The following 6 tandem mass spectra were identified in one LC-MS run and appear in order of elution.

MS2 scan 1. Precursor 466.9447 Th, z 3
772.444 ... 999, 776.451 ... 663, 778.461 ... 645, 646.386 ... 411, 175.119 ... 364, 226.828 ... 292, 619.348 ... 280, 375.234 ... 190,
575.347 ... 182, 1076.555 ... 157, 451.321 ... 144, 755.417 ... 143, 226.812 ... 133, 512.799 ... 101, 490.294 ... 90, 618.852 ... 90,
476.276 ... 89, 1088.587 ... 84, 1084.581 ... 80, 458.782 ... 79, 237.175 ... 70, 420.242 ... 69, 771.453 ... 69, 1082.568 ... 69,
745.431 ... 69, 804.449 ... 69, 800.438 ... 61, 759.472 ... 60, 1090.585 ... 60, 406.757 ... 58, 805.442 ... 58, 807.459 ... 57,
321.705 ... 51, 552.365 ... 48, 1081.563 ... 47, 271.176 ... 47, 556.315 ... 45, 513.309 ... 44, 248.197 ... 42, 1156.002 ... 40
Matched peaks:
  175.12 y1
  271.18 y2-NH3
  375.23 y3
  420.24 b1
  490.29 y6 2+
  512.80 b4 2+
  556.32 b5 2+
Candidates:
#1 [TMTpro]-DGK[TMTpro]DSLR, probability 0.90
Modified residues: a TMTpro tag on the N-terminus and a TMTpro tag on K3; Monoisotopic mass: 1397.8124 Da; Intensity explained: 14%; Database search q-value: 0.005

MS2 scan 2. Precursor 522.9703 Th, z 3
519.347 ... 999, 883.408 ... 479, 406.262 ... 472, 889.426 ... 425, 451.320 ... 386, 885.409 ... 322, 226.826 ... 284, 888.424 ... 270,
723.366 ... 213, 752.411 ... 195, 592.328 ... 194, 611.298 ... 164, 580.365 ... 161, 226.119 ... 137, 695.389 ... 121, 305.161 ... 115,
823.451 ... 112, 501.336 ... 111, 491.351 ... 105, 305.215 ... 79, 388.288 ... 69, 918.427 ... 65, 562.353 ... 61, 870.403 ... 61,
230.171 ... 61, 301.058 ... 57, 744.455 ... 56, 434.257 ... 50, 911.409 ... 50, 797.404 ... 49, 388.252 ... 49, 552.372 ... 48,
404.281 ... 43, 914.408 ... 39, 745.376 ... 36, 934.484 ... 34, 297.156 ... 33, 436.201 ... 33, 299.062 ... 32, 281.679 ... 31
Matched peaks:
  226.12 int(PQ)
  281.68 y2-H2O 2+
  297.16 int(PQA)
  305.22 tag ion
  406.26 b1
  451.32 y1
  491.35 a2
  501.34 b2-H2O
  519.35 b2
  562.35 y2-H2O
  580.37 y2
  695.39 y3
  744.46 b4
  752.41 y4
  823.45 y5
  934.48 y6-NH3
Candidates:
#1 [TMTpro]-TIPQAGDEK[TMTpro], probability 0.99
Modified residues: a TMTpro tag on the N-terminus and a TMTpro tag on K9; Monoisotopic mass: 1565.8910 Da; Intensity explained: 49%; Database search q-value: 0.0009

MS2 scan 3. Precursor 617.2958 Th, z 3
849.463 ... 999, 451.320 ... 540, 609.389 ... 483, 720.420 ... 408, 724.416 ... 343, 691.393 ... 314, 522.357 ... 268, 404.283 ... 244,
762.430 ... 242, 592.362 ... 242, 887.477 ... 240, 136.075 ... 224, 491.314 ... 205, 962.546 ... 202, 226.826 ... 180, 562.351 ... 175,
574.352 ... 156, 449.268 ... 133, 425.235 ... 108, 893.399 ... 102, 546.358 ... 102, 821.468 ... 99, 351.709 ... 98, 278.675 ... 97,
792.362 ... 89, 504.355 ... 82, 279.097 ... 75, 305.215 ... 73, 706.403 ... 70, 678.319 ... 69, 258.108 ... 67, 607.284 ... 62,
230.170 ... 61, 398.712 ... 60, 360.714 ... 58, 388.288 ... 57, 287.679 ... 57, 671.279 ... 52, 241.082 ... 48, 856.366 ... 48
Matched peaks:
  136.08 imm Y
  305.22 tag ion
  449.27 b2
  562.35 b3
  607.28 y5-CH4SO
  671.28 y5
  678.32 y6-CH4SO
  691.39 b4
  762.43 b5
  792.36 y7-CH4SO
  856.37 y7
Candidates:
#1 [TMTpro]-GSIEAMTNAAM[Oxidation]YDR, probability 0.90
Modified residues: a TMTpro tag on the N-terminus and oxidation on M11; Monoisotopic mass: 1848.8671 Da; Intensity explained: 20%; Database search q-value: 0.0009
Another precursor seems to contribute: [TMTpro]-VSTQEIYDSAK[TMTpro], 3+, precursor 617.01. Ions: y1 451.32, b2 491.31, y2 522.36, b3 592.36, y3 609.39, b4 720.42, y4 724.42, b5 849.46, y5 887.48, b6 962.55

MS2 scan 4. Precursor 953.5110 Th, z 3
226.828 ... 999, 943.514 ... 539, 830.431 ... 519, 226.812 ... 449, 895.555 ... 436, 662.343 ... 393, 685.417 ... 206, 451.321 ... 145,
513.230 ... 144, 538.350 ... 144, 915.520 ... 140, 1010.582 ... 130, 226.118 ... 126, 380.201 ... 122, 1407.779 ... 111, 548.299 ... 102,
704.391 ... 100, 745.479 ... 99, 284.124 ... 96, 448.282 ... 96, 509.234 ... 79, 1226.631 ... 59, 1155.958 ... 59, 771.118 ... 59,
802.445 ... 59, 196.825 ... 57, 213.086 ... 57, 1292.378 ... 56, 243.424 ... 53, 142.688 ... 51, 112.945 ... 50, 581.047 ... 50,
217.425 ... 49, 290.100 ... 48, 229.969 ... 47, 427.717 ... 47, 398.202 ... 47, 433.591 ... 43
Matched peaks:
  213.09 int(PD)
  226.12 int(PQ)
  284.12 int(PDA)
  398.20 int(QPAT)
  448.28 y5 2+
  451.32 y1
  509.23 int(PDAPQ)
  513.23 int(PATGAD)
  538.35 y2
  548.30 b2
  662.34 b3
  685.42 y3
  704.39 y11 2+
  830.43 b5
  895.56 y5
  915.52 a6
  943.51 b6
  1010.58 y6
  1226.63 b9
  1407.78 y11
Candidates:
#1 [TMTpro]-QDNPAIPDAPQPATGADPLFSK[TMTpro], probability 0.99
Modified residues: a TMTpro tag on the N-terminus and a TMTpro tag on K22; Monoisotopic mass: 2857.5107 Da; Intensity explained: 60%; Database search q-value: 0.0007

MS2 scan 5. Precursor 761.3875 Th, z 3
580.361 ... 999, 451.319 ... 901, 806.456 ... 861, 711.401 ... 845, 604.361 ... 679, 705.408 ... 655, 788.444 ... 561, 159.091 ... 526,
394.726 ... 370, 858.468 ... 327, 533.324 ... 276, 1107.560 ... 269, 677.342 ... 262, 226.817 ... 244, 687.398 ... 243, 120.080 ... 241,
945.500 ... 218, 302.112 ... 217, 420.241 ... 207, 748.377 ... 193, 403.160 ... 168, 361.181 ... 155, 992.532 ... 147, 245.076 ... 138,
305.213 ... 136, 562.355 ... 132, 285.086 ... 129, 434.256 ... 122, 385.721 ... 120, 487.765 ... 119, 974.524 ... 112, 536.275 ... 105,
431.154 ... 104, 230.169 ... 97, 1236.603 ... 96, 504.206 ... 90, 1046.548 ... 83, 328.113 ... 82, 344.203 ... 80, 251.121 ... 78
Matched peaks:
  120.08 imm F
  159.09 imm W
  245.08 int(DE)
  302.11 int(WD)
  305.21 tag ion
  403.16 int(TWD)
  420.24 b1
  431.15 int(WDE)
  451.32 y1
  504.21 int(TTWD)
  533.32 b2
  562.36 y2-H2O
  580.36 y2
  604.36 b3
  687.40 b4-H2O
  705.41 b4
  711.40 y3
  788.44 b5-H2O
  806.46 b5
  858.47 y4
  945.50 y5
  974.52 b6-H2O
  992.53 b6
  1046.55 y6
  1107.56 b7
  1236.60 b8
Candidates:
#1 [TMTpro]-DLATTWDETSFMEK[TMTpro], probability 0.99
Modified residues: a TMTpro tag on the N-terminus and a TMTpro tag on K14; Monoisotopic mass: 2281.1433 Da; Intensity explained: 81%; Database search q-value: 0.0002

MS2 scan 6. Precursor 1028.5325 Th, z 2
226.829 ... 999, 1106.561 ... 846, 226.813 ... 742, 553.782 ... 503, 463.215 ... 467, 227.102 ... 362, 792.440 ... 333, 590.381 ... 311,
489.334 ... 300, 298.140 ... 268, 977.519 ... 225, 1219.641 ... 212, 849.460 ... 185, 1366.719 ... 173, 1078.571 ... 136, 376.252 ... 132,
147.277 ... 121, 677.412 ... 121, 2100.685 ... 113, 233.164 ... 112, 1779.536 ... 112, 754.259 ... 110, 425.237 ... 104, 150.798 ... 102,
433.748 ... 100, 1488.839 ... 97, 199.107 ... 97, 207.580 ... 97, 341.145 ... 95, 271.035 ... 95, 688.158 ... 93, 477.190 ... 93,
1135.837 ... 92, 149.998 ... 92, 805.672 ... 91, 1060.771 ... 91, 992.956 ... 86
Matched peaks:
  298.14 int(PEA)
  341.15 int(NPE)
  376.25 b1
  463.22 y4
  489.33 b2
  590.38 b3
  677.41 b4
  792.44 b5
  849.46 b6
  977.52 b7
  1078.57 a8
  1106.56 b8
  1219.64 b9
  1366.72 b10
Candidates:
#1 [TMTpro]-AITSDGQEIFLNPEAF, probability 0.99
Modified residues: a TMTpro tag on the N-terminus; Monoisotopic mass: 2055.0485 Da; Intensity explained: 46%; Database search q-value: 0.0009

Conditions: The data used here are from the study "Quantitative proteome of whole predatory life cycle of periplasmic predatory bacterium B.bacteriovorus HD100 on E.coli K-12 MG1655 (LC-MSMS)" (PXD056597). Organism of origin: Bdellovibrio bacteriovorus HD100. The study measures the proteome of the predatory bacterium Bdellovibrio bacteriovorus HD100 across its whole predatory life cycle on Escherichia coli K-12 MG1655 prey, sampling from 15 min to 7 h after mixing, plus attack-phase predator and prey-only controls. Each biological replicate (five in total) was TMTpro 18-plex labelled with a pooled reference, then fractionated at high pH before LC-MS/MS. The sample: strain: HD100 and K-12 MG1655; material: cell pellet; genotype: wild type; medium: Ca/HEPES buffer. Protein cleavage by trypsin. These spectra were measured on Orbitrap Fusion Lumos.